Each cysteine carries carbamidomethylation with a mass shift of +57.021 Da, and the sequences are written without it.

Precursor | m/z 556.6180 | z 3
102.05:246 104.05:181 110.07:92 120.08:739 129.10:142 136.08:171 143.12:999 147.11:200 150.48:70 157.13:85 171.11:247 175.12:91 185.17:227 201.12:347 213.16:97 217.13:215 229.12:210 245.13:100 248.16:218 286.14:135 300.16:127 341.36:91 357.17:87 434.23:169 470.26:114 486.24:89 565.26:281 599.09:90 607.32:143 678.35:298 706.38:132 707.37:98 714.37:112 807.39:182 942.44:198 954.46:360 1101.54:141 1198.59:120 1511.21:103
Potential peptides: {"GIDLAPFFELMADTK": "very strong, 99%"}
PTMs: none | Calculated mass: 1666.8276 Da | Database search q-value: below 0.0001 | Precursor neutral mass: 1666.832 Da | Order not shown by the fragments: G1-I2, L4-A5, A12-D13
Ions assigned:
* 102.05 = imm. E
* 104.05 = imm. M
* 120.08 = imm. F
* 129.10 = y1-H2O+
* 143.12 = a2+
* 147.11 = y1+
* 171.11 = b2+
* 201.12 = internal ID-CO
* 217.13 = internal PF-CO
* 229.12 = internal ID
* 245.13 = internal PF
* 248.16 = y2+
* 286.14 = b3+
* 300.16 = internal DLA
* 434.23 = y4+
* 470.26 = b5+
* 565.26 = y5+
* 678.35 = y6+
* 714.37 = b7+
* 807.39 = y7+
* 954.46 = y8+
* 1101.54 = y9+
* 1198.59 = y10+

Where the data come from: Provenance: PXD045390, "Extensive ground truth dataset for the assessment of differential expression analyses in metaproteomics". For digestion, trypsin was used. Spectra were acquired by HCD fragmentation; the instrument was Orbitrap Exploris 480.